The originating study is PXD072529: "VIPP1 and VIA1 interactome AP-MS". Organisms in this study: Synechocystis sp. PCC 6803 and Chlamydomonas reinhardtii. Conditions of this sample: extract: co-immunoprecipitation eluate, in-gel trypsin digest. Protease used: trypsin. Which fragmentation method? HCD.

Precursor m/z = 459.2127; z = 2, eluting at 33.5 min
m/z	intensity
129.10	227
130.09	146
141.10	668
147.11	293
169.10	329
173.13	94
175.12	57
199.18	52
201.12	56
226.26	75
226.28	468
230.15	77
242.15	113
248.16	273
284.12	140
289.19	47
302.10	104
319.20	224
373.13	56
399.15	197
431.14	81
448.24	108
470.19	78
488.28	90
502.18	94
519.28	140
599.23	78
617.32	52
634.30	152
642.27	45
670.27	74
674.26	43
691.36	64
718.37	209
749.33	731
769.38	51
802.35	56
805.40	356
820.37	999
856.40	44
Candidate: PADDAEATK, 0.99
Modifications: none
Elemental formula: C37H60N10O17
Mass error: -3.2 ppm
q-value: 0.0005
Peptide ends: one end was not made by the enzyme
Fragment annotation:
147.11 y1+
248.16 y2+
319.20 y3+
448.24 y4+
519.28 y5+
634.30 y6+
749.33 y7+
820.37 y8+
169.10 b2+
284.12 b3+
399.15 b4+
470.19 b5+
599.23 b6+
670.27 b7+
129.10 y1-H2O+
130.09 y1-NH3+
230.15 y2-H2O+
802.35 y8-H2O+
141.10 a2+
642.27 a7+
302.10 internal ADD
373.13 internal ADDA
431.14 internal DDAE